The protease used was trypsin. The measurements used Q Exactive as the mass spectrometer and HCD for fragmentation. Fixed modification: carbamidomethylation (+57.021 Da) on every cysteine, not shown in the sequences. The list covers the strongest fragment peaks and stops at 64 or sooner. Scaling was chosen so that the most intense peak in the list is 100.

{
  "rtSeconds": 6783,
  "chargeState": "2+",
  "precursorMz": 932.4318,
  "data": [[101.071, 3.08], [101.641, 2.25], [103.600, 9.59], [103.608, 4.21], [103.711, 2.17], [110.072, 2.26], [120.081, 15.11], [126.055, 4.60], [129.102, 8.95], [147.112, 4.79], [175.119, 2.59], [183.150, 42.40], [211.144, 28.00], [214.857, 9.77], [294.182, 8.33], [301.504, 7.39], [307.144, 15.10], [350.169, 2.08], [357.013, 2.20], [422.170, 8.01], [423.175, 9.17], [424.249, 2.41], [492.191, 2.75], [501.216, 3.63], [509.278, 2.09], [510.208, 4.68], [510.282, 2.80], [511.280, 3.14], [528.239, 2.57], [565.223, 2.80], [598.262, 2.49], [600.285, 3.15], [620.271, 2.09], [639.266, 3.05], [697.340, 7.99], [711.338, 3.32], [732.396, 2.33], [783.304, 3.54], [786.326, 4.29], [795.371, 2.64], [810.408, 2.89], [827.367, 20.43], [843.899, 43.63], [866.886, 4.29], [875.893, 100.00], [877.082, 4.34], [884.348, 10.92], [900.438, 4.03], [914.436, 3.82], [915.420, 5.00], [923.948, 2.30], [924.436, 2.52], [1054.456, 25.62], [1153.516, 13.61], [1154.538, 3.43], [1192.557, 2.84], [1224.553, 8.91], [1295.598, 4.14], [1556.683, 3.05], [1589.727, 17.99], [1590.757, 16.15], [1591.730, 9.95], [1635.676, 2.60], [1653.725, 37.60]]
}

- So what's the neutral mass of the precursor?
  A neutral mass of 1862.849 Da follows from (m/z − 1.00728) × 2.

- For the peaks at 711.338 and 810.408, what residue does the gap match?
  Measured gap 99.070 versus residue mass 99.068: a match to valine (V).

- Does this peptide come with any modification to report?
  Yes. Mods: oxidation on M6 and dioxidation on W13.

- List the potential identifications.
  LPPGGM(+15.99)AAVGLTW(+31.99)EECK
Estimated confidence: fairly confident, 90%

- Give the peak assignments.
  129.102 is y1-H2O | 147.112 is y1 | 183.150 is a2 | 211.144 is b2 | 307.144 is y2 | 501.216 is internal PGGM(+15.99)AA | 565.223 is y4 | 711.338 is b8 | 783.304 is y5 | 795.371 is y15-CH4SO^2 | 810.408 is b9 | 827.367 is y15^2 | 843.899 is y16-CH4SO^2 | 866.886 is y16-H2O^2 | 875.893 is y16^2 | 884.348 is y6 | 900.438 is precursor-CH4SO^2 | 1054.456 is y8 | 1153.516 is y9 | 1224.553 is y10 | 1295.598 is y11 | 1556.683 is y14 | 1589.727 is y15-CH4SO | 1653.725 is y15

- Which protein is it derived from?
  Fatty acid synthase (FASN, P12276, Gallus gallus), residues 614 to 630; number of other genes with the same peptide: 1.

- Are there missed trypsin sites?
  None present.

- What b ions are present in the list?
  b2, b8 and b9.